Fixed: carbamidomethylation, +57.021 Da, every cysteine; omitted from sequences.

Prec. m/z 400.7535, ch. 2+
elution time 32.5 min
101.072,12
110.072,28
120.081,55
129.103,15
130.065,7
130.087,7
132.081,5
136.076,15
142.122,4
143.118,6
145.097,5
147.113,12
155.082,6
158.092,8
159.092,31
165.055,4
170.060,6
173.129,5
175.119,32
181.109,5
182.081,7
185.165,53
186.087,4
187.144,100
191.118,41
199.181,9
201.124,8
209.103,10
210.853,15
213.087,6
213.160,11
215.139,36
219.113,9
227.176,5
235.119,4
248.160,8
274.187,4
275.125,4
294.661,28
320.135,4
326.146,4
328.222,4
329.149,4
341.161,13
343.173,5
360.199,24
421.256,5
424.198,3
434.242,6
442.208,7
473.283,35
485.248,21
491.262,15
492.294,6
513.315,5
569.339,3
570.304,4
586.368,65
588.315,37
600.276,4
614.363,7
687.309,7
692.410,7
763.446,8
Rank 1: TLLLGQR (prob. 90%)
Theoretical neutral mass: 799.4916 Da | Explained intensity: 35% | Backbone bonds with an ion: 4 of 6 | Order not shown by the fragments: T1-L2, G5-Q6
Peak assignments: immonium Q at 101.072, y1-NH3 at 158.092, y1 at 175.119, a2 at 187.144, b2 at 215.139, b3 at 328.222, y3-NH3 at 343.173, y3 at 360.199, y4 at 473.283, y5-NH3 at 569.339, y5 at 586.368

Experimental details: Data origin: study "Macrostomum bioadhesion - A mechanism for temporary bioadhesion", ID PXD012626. This one is from Macrostomum lignano. Sample details: strain: DV1; material: tail tissue; extract: deglycosylated. Proteins were digested with trypsin. Fragmentation by HCD; spectra measured on Q Exactive.